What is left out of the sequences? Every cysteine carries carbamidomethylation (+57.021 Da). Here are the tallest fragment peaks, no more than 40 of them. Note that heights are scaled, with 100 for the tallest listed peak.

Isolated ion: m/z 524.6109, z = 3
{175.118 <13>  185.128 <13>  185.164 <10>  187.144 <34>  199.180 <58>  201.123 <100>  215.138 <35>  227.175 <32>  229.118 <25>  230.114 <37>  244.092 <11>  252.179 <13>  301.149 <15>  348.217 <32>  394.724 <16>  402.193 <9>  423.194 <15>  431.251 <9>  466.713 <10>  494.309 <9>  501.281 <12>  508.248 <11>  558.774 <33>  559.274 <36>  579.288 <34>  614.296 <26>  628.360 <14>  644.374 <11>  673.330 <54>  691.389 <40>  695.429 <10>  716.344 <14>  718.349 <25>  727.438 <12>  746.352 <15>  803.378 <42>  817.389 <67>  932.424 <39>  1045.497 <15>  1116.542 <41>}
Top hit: LLTQALESHAEGFR - 99%
Molecular formula: C69H110N20O22 | Calculated monoisotopic mass: 1570.8104 Da | Matched intensity: 57% | Organism: Homo sapiens
Peak annotations:
{175.118 <13>(y1)  185.128 <13>(AL internal)  185.164 <10>(unassigned)  187.144 <34>(LT-CO internal)  199.180 <58>(a2)  201.123 <100>(unassigned)  215.138 <35>(LT internal)  227.175 <32>(b2)  229.118 <25>(unassigned)  230.114 <37>(TQ internal)  244.092 <11>(unassigned)  252.179 <13>(unassigned)  301.149 <15>(TQA internal)  348.217 <32>(unassigned)  394.724 <16>(unassigned)  402.193 <9>(y7(2+))  423.194 <15>(unassigned)  431.251 <9>(unassigned)  466.713 <10>(y8(2+))  494.309 <9>(unassigned)  501.281 <12>(unassigned)  508.248 <11>(y4)  558.774 <33>(y10(2+))  559.274 <36>(y10(2+) 13C)  579.288 <34>(y5)  614.296 <26>(y11-NH3(2+))  628.360 <14>(unassigned)  644.374 <11>(unassigned)  673.330 <54>(y12(2+))  691.389 <40>(unassigned)  695.429 <10>(unassigned)  716.344 <14>(y6)  718.349 <25>(unassigned)  727.438 <12>(unassigned)  746.352 <15>(unassigned)  803.378 <42>(y7)  817.389 <67>(unassigned)  932.424 <39>(y8)  1045.497 <15>(y9)  1116.542 <41>(y10)}

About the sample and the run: Sampled organism(s): Homo sapiens. Experimental condition: strain: U2OS; material: whole cell lysate; method: SILAC (light vs heavy arginine), Q Exactive Top10 DDA. The peptide ions were fragmented by HCD.